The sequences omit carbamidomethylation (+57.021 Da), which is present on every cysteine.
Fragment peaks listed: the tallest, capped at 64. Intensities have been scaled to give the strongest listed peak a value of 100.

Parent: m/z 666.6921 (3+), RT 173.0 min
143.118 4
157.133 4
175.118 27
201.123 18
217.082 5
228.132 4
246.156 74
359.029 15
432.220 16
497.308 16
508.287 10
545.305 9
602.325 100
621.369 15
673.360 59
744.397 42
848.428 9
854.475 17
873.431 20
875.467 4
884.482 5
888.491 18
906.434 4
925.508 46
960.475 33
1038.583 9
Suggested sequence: KDAQVQLAALSEAAGLADAR
Confidence in the match: very high, 99%
Close rivals: n/a
PTMs: none; Monoisotopic mass: 1997.0542 Da; Precursor mass error: +0.2 ppm; Intensity explained: 82%; Bond coverage: 11 of 19; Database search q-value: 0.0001; From protein: Universal stress protein family (PP_2648, Q88JK1); Species: Pseudomonas putida; Precursor neutral mass: 1997.054 Da; Order taken from the database: K1-A8, A17-D18
Peak annotations: 175.118 y1+, 201.123 internal LS, 217.082 internal SE, 228.132 internal QV, 246.156 y2+, 432.220 y4+, 545.305 y5+, 602.325 y6+, 673.360 y7+, 744.397 y8+, 854.475 b8+, 873.431 y9+, 925.508 b9+, 960.475 y10+, 1038.583 b10+

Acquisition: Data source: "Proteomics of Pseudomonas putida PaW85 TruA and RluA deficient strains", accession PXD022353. Sample source (organism): Pseudomonas putida KT2440. Recorded for this sample: strain: PaW85 (KT2440 isogenic); material: whole cells; genotype: truA deletion; medium: M9 glucose + casamino acids; time: mid-log phase. Digestion of the proteins employed trypsin. The mass spectrometer was LTQ Orbitrap XL.